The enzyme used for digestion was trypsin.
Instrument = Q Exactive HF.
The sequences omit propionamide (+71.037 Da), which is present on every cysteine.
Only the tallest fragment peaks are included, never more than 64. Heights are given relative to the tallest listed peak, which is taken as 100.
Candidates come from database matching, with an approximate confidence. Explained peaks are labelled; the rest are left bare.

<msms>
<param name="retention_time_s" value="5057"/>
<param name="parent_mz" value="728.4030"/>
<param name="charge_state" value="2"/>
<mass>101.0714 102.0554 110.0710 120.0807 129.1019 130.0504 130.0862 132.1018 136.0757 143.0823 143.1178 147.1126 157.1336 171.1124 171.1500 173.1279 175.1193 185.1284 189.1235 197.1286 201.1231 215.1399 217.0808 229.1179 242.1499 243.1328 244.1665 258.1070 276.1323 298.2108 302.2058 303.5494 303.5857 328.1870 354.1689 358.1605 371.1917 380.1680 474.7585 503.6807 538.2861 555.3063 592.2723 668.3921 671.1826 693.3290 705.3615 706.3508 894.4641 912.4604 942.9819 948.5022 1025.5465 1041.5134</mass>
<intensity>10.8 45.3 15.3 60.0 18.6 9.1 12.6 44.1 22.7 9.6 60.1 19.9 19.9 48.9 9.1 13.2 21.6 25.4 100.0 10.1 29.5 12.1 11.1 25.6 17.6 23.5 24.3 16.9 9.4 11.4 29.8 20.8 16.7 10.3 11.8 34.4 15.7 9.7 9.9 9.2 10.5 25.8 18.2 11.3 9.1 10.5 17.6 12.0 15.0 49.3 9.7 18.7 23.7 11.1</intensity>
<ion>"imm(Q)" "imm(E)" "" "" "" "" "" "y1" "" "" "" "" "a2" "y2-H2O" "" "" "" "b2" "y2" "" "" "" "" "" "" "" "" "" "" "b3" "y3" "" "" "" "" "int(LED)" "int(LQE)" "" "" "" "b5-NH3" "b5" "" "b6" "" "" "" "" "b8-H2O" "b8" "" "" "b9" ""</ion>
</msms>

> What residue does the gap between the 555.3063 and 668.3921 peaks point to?
Observed difference: 113.0858. Matching residue: leucine or isoleucine (L/I). Residue mass: 113.0841.

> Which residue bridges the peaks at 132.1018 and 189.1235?
Taking the difference yields 57.0217, in agreement with glycine (G), residue mass 57.0215.

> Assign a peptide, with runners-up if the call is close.
ALLQELEDLELGI (prob. 99%)

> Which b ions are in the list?
b2, b3, b5, b6, b8 and b9.

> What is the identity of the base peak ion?
The ion at m/z 189.1235 is y2, corresponding to the last 2 residues (GI), charge 1+.